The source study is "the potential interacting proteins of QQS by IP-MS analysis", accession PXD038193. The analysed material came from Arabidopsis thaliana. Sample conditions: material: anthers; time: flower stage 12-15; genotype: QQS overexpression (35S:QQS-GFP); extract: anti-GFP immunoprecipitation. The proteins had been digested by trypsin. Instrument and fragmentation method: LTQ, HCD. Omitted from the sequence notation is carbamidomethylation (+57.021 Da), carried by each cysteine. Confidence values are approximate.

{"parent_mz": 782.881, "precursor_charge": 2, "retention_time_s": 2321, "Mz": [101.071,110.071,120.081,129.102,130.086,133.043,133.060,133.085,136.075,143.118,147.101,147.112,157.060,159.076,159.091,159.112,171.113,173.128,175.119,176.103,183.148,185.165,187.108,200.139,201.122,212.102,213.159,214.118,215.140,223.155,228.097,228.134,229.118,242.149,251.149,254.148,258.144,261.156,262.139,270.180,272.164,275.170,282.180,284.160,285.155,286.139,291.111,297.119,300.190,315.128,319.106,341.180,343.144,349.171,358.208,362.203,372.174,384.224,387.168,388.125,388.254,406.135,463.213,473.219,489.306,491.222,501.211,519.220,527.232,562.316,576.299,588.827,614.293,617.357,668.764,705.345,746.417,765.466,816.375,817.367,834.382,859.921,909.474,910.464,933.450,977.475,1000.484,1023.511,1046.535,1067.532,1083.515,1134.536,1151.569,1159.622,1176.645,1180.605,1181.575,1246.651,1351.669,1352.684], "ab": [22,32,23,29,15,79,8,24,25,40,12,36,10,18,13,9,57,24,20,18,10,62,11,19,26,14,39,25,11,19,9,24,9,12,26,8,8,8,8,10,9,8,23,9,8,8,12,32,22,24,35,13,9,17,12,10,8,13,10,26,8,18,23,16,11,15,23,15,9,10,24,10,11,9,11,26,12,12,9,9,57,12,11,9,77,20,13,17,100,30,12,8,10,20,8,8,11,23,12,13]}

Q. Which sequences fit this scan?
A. TGCSILVEELNSDK [near certain]

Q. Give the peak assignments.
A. y9 at 1046.535, immonium C(cam) at 133.043, y8 at 933.450, y7 at 834.382, y1 at 147.112, b3 at 319.106, y1-H2O at 129.102, y6 at 705.345, b4-H2O at 388.125, y5 at 576.299, y4 at 463.213, y11 at 1246.651, b5-H2O at 501.211, y10 at 1159.622, b2 at 159.076, b4 at 406.135, y3 at 349.171, b5 at 519.220, y1-NH3 at 130.086, a3 at 291.111, b6-H2O at 614.293, y7-H2O at 816.375, internal EEL at 372.174, y2 at 262.139

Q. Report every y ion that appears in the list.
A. y1, y2, y3, y4, y5, y6, y7, y8, y9, y10 and y11.